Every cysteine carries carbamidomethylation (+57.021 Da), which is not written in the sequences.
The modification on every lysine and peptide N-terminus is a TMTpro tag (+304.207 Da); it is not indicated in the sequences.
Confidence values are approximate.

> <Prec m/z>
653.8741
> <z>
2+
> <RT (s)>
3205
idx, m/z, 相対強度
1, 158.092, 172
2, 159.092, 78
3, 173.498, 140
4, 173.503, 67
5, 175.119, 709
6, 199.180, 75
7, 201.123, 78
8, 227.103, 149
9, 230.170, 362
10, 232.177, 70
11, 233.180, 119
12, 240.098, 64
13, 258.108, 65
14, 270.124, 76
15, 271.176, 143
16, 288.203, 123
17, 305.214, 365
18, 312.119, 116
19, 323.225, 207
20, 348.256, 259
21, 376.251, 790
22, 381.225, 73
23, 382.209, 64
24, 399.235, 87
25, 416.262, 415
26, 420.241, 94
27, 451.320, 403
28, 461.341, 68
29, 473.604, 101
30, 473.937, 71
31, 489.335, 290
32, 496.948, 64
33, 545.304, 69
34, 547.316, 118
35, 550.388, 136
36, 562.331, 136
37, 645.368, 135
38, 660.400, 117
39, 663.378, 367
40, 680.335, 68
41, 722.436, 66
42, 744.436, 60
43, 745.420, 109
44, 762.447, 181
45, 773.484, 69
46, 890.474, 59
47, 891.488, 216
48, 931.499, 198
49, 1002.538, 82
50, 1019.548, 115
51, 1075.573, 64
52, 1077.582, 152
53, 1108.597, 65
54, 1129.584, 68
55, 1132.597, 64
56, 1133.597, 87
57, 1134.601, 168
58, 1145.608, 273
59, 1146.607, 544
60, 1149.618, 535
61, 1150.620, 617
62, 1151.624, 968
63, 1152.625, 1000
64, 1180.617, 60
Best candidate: AWTVEQLR, high
Mods: only the fixed ones
Elemental formula: C53[13C]7H96N14[15N]2O16
Species: Rattus norvegicus
Observed mass: 1305.734 Da
Labelled peaks:
175.12 y1
288.20 y2
416.26 y3
545.30 y4
745.42 y6
931.50 y7
376.25 b1
562.33 b2
663.38 b3
762.45 b4
891.49 b5
1019.55 b6
158.09 y1-17
271.18 y2-17
399.24 y3-17
744.44 b4-18
348.26 a1
645.37 p-17(2+)
159.09 W immonium
305.21 intact tag

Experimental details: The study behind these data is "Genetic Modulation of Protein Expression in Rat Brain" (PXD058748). The sample was obtained from Rattus norvegicus. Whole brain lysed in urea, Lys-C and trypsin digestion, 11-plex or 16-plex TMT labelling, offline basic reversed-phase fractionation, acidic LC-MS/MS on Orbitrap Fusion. Experimental condition: material: whole brain. The peptides come from proteins digested with trypsin. Instrument and fragmentation method: Orbitrap Fusion, HCD.